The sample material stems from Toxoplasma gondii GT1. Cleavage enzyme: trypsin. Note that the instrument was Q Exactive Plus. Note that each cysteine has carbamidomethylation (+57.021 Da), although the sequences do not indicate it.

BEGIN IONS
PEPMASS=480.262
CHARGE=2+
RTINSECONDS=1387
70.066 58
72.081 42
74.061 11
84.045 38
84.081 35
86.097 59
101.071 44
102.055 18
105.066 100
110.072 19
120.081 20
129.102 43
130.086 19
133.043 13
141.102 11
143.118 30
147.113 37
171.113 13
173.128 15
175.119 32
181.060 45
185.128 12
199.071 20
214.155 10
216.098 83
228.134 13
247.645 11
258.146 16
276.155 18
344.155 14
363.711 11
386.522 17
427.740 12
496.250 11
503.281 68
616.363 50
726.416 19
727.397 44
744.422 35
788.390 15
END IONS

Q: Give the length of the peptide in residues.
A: 9 residues.

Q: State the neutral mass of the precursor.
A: The value is 958.509 Da, the product of (m/z − 1.00728) and 2.

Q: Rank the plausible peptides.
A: {"SQQLGGLEK": "99%"}

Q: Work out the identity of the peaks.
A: immonium E-H2O = 84.045 | immonium K-NH3 = 84.081 | immonium L/I = 86.097 | immonium Q = 101.071 | immonium E = 102.055 | y1-H2O = 129.102 | y1-NH3 = 130.086 | int. LG-CO = 143.118 | y1 = 147.113 | int. LG = 171.113 | b2-NH3 = 199.071 | b2 = 216.098 | int. LGG = 228.134 | y2-H2O = 258.146 | y2 = 276.155 | b3 = 344.155 | y7-H2O^2+ = 363.711 | y8-H2O^2+ = 427.740 | b5-H2O = 496.250 | y5 = 503.281 | y6 = 616.363 | y7-H2O = 726.416 | y7-NH3 = 727.397 | y7 = 744.422

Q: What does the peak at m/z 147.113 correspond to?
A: m/z 147.113, ion y1, the last residue (K), charge 1+.

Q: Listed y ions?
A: y1, y2, y5, y6 and y7.

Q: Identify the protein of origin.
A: Uncharacterized protein (TGGT1_309600, S7UT46), residues 338 to 346.

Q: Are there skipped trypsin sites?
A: No missed cleavages.